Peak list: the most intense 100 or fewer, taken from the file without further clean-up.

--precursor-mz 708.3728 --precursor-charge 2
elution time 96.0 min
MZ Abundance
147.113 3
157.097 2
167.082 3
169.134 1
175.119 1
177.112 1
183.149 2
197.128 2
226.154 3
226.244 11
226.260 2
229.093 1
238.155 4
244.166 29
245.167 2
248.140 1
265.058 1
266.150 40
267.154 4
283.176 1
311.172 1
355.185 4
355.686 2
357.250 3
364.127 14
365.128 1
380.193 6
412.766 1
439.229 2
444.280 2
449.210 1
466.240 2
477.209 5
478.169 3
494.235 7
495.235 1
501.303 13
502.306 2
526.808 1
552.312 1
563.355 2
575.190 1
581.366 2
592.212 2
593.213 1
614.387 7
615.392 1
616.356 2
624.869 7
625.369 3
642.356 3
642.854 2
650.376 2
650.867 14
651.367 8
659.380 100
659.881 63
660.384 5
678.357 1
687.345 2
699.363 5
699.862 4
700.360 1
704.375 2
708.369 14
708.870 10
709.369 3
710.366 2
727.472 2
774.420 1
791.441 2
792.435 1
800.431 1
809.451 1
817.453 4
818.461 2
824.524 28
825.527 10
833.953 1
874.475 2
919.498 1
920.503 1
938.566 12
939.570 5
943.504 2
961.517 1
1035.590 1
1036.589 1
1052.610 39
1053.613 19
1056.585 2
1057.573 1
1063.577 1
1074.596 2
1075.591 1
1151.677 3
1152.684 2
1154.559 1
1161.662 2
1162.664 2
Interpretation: S[+79.9663]PVNNPLLGSLPK [99%]
Molecular formula: C60H103N16O21P
Precursor error: +6.3 ppm
Backbone bonds with an ion: 12 of 12
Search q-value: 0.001
Measured neutral mass: 1414.731 Da
Labelled peaks:
y1 147.113
b2-H3PO4 167.082
int PV-CO 169.134
int PV 197.128
y2-H2O 226.154
int NN 229.093
y2 244.166
y2 M+1 245.167
b2 265.058
b3-H3PO4 266.150
b3-H3PO4 M+1 267.154
int PVN 311.172
y3 357.250
b3 364.127
b3 M+1 365.128
b4-H3PO4 380.193
y8 2+ 412.766
int NNPL 439.229
y4 444.280
b4 478.169
b5-H3PO4 494.235
b5-H3PO4 M+1 495.235
y5 501.303
y5 M+1 502.306
y10 2+ 526.808
b5-NH3 575.190
int PLLGSL 581.366
b5 592.212
b5 M+1 593.213
y6 614.387
y6 M+1 615.392
y12-NH3 2+ 616.356
y12 2+ 624.869
y12 2+ M+1 625.369
p-H3PO4 2+ 659.380
p-H3PO4 2+ M+1 659.881
p-H3PO4 2+ M+2 660.384
p-H2O 2+ 699.363
p-H2O 2+ M+1 699.862
p-H2O 2+ M+2 700.360
b7-H3PO4 704.375
p 2+ 708.369
p 2+ M+1 708.870
p 2+ M+2 709.369
y7 727.472
b8-H3PO4 817.453
b8-H3PO4 M+1 818.461
y8 824.524
y8 M+1 825.527
b9-H3PO4 874.475
y9 938.566
y9 M+1 939.570
b10-H3PO4 961.517
y10-NH3 1035.590
y10-NH3 M+1 1036.589
y10 1052.610
y10 M+1 1053.613
b11-H3PO4 1074.596
b11-H3PO4 M+1 1075.591
y11 1151.677
y11 M+1 1152.684
b11-H2O 1154.559

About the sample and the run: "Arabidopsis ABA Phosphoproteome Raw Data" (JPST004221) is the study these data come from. Taxonomy: Arabidopsis thaliana. Experimental condition: strain: Col-0; genotype: wild type; material: root; treatment: abscisic acid (ABA); dose: 50 µM; time: 0 min; extract: phosphopeptide enrichment (HAMMOC). enzyme=trypsin. Which instrument and fragmentation? Q Exactive and HCD.